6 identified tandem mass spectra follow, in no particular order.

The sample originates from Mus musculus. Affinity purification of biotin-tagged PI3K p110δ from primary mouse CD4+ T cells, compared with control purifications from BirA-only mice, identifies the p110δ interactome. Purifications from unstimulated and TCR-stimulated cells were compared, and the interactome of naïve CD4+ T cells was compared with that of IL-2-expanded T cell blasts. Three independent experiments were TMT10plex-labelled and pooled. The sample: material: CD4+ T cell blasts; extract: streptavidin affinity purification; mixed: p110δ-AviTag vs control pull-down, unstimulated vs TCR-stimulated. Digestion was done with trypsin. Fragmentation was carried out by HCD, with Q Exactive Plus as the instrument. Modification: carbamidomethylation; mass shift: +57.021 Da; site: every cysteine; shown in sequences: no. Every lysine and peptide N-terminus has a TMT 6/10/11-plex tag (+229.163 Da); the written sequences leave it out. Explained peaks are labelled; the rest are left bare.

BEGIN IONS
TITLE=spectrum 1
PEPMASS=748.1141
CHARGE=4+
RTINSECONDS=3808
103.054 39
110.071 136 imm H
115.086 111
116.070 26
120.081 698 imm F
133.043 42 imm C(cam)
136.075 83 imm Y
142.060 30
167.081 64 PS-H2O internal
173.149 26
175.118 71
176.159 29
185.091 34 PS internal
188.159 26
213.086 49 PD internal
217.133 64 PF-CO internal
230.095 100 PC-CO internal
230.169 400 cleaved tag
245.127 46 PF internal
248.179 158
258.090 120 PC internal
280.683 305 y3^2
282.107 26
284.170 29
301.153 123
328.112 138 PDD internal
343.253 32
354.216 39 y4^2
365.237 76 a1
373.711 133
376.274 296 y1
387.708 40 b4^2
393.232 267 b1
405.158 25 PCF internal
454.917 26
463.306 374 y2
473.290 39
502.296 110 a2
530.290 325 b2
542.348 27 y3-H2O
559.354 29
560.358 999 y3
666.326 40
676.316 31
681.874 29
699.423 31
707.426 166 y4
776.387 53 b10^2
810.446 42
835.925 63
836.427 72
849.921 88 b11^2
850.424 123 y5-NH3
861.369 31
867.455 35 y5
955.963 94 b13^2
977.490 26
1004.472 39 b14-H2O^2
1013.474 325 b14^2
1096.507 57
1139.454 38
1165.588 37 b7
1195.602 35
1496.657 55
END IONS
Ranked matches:
1) YHPFLYDRETFPDDPCFPSK: high, 99%
Mods: only the fixed ones
Chemical formula: C134[13C]8H199N29[15N]2O38S
Precursor mass error: -8.3 ppm
Backbone bonds with an ion: 13 of 19
From protein: Structural maintenance of chromosomes flexible hinge domain-containing protein 1 (Smchd1, Q6P5D8)
Order taken from the database: P3-F4, L5-D7, R8-T10, P12-D13

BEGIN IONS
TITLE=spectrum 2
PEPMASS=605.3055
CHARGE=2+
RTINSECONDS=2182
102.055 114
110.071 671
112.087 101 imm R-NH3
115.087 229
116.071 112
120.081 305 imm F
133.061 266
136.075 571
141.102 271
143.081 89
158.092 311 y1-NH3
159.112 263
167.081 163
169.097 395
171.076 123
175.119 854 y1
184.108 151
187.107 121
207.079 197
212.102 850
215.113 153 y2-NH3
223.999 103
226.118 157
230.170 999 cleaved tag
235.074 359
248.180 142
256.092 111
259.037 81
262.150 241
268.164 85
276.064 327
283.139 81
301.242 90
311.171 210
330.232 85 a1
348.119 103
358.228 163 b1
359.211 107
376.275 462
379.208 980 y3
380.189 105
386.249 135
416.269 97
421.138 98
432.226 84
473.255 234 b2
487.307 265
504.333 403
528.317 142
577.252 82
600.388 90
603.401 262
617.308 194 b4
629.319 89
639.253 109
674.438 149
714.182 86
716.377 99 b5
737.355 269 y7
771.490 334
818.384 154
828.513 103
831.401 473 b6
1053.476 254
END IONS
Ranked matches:
1) QDGSVDFGR: high, 99%
Mods: only the fixed ones
Chemical formula: C48[13C]4H81N14[15N]O18
Precursor mass error: -2.0 ppm
Backbone bonds with an ion: 6 of 8
From protein: Fibrinogen beta chain (Fgb, Q8K0E8)
Order taken from the database: G3-S4, F7-G8

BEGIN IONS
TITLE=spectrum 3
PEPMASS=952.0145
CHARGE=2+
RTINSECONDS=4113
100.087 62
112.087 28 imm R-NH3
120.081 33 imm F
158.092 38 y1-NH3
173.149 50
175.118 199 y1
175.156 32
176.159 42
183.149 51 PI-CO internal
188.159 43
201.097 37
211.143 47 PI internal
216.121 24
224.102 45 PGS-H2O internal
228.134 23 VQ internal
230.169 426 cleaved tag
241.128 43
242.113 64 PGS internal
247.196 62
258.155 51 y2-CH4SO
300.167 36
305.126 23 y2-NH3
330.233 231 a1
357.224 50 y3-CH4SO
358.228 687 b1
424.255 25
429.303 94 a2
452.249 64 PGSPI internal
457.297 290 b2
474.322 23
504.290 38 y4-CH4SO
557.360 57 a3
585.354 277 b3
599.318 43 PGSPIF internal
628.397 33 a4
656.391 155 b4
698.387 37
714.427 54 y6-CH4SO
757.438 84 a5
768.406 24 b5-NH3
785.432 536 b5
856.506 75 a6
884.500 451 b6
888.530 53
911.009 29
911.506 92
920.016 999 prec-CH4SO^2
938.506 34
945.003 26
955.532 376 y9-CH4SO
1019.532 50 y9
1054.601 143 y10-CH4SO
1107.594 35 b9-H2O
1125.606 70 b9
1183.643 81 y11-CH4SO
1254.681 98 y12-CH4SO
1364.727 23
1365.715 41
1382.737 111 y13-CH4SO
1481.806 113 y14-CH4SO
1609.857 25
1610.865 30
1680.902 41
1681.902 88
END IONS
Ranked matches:
1) QVQAEVPGSPIFVM[+15.9949]R: high, 99%
Mods: oxidation on M14
Chemical formula: C82[13C]4H140N21[15N]O24S
Precursor mass error: -4.8 ppm
Backbone bonds with an ion: 8 of 14
From protein: Acetyl-CoA carboxylase 1 (Acaca, Q5SWU9)
Order taken from the database: P7-S9, P10-M14

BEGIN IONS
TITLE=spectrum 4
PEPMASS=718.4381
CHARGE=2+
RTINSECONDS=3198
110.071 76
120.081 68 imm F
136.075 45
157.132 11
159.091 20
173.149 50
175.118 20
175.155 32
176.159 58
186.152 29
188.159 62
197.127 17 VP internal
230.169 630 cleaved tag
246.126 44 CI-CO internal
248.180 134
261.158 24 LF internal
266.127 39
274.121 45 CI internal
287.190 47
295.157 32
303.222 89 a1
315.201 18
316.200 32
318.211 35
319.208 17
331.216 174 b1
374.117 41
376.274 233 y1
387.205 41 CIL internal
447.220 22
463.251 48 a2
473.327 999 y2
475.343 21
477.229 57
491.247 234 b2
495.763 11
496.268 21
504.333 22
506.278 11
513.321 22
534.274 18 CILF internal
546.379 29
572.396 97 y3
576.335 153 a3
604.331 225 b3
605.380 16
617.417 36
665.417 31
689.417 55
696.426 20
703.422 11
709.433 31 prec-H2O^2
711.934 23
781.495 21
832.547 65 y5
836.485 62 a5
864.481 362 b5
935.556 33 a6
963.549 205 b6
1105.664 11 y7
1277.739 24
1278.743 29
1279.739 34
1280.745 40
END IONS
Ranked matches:
1) TCILFVPK: high, 99%
Mods: only the fixed ones
Chemical formula: C62[13C]8H116N12[15N]2O15S
Precursor mass error: -4.0 ppm
Backbone bonds with an ion: 6 of 7
From protein: E3 ubiquitin-protein ligase DTX3L (Dtx3l, Q3UIR3)
Order taken from the database: L4-F5

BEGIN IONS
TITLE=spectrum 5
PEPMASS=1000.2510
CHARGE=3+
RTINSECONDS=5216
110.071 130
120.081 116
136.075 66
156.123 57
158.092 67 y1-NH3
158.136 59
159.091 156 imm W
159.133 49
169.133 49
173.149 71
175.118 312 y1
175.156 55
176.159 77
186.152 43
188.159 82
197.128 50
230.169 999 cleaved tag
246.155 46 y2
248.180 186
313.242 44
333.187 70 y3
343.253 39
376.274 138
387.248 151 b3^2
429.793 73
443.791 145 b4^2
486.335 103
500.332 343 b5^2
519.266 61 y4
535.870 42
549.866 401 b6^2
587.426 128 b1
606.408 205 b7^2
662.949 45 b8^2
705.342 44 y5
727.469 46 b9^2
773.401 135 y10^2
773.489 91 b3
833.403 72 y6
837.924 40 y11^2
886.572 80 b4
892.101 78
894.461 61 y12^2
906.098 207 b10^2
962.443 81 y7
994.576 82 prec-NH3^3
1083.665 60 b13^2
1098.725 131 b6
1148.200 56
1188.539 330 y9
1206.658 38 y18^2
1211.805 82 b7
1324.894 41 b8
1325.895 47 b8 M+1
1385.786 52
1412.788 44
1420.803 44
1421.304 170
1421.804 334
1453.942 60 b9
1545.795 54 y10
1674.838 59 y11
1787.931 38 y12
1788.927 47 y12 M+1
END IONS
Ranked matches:
1) KGELLVIIEKPEEQWWSAR: fairly high, 90%
Mods: only the fixed ones
Chemical formula: C131[13C]12H227N30[15N]3O36
Precursor mass error: +1.7 ppm
Backbone bonds with an ion: 16 of 18
From protein: Crk-like protein (Crkl, P47941)
Order taken from the database: G2-E3, P11-E12

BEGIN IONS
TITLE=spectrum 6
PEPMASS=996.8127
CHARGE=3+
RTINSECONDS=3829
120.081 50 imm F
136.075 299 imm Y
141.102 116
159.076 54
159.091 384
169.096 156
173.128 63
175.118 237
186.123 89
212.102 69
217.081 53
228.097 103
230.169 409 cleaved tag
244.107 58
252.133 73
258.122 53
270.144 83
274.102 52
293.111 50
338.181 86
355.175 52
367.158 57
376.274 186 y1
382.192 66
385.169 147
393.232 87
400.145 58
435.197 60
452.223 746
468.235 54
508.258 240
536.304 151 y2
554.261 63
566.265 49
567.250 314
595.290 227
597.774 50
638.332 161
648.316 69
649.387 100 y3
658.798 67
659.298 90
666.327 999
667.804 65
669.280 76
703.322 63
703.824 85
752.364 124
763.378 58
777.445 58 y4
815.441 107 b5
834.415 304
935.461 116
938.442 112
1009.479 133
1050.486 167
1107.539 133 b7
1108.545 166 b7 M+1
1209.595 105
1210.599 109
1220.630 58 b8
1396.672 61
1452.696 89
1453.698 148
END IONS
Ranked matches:
1) VTQEQYELYCEM[+15.9949]GSTFQLCK: fairly high, 90%
Mods: oxidation on M12
Chemical formula: C124[13C]8H204N28[15N]2O42S3
Precursor mass error: +1.4 ppm
Backbone bonds with an ion: 7 of 19
Order taken from the database: V1-Q5, Y6-E7, Y9-F16